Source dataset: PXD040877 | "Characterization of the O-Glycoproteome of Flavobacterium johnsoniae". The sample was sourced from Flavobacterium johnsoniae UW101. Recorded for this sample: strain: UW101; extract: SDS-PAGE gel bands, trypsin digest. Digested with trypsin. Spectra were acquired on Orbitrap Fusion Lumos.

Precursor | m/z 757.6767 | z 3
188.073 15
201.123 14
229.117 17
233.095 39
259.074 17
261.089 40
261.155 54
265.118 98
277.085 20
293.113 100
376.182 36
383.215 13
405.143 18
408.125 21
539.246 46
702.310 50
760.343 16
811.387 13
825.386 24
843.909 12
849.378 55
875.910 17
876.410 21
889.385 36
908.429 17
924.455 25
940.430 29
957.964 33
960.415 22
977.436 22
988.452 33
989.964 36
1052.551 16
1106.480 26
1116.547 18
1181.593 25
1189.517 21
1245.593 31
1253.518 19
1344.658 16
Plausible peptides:
* YEVEENYVEKVETM[Oxidation]EHAR [near certain, 99%]
Modifications: oxidation on M14
Elemental formula: C97H147N25O36S
Theoretical neutral mass: 2270.0161 Da
Error: -3.5 ppm
Share of listed intensity explained: 53%
Order taken from the database: Y1-E2, N6-Y7, T13-E15, H16-R18
Peak identities: [(265.118, "a2"), (293.113, "b2"), (383.215, "y3"), (760.343, "y6"), (811.387, "y13(2+)"), (825.386, "y7-64"), (843.909, "y14-64(2+)"), (875.910, "y14(2+)"), (876.410, "y14(2+) 13C"), (889.385, "y7"), (908.429, "y15-64(2+)"), (924.455, "y8-64"), (940.430, "y15(2+)"), (957.964, "y16-64(2+)"), (988.452, "y8"), (989.964, "y16(2+)"), (1052.551, "y9-64"), (1116.547, "y9"), (1181.593, "y10-64"), (1245.593, "y10"), (1344.658, "y11")]
Apparently also in the isolation window: MEM[Oxidation]EQFYYDNK (2+), giving b2 261.089, y2 261.155, y3 376.182, b3 408.125, y4 539.246, y5 702.310, y6 849.378, y7 977.436, y8 1106.480, y9 1253.518